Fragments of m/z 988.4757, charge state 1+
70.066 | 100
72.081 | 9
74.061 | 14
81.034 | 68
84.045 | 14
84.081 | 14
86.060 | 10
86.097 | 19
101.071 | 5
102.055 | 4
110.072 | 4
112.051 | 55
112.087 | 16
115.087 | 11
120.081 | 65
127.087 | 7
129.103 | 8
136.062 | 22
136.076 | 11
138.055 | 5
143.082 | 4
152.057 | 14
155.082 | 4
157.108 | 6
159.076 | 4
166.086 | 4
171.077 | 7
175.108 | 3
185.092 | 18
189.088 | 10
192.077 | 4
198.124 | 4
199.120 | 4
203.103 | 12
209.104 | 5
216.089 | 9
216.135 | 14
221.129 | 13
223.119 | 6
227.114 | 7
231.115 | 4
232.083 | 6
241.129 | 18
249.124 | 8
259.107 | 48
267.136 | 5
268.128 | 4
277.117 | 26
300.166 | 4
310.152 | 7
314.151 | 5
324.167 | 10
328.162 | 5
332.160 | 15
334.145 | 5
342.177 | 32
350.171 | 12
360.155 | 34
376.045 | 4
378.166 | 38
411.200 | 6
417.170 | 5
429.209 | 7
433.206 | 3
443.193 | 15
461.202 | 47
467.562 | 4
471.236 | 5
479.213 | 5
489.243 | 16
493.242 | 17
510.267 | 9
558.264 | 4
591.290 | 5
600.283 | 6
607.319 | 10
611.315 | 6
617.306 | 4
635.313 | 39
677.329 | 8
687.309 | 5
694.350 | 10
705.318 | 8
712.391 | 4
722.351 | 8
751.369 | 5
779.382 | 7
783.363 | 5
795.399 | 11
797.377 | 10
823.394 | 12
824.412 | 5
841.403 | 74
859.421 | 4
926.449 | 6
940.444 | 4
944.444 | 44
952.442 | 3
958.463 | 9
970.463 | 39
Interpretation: (+42.01)-SFTTRSTF
ID confidence: secure
PTMs: acetylation on the N-terminus
Formula: C44H65N11O15
Precursor error: +2.3 ppm
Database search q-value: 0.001
Protein match: Keratin, type I cytoskeletal 18 (KRT18, P05783)
Order not fixed by the main ion series: none
Peak labels:
166.086	y(1) +F
267.136	y(2) +T
510.267	y(4) +RS
611.315	y(5) +T
859.421	y(7) +FT
277.117	b(2) +(+42.01)-SF
378.166	b(3) +T
479.213	b(4) +T
635.313	b(5) +R
722.351	b(6) +S
823.394	b(7) +T
493.242	y(4)-NH3
694.350	y(6)-H2O
461.202	b(4)-H2O
617.306	b(5)-H2O
705.318	b(6)-NH3
102.055	a(1)
249.124	a(2)
350.171	a(3)
607.319	a(5)
795.399	a(7)
970.463	parent-H2O
74.061	imm. T
112.087	imm. R-NH3
120.081	imm. F

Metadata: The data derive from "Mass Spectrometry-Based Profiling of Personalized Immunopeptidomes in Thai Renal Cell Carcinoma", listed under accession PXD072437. Organism(s): Homo sapiens. Conditions of this sample: material: kidney tumour tissue; clinical group: renal cell carcinoma; extract: HLA class I immunopeptides (W6/32 immunoprecipitation); fraction: 3. The analysis was done without digesting the sample with a protease. Acquired on Q Exactive HF.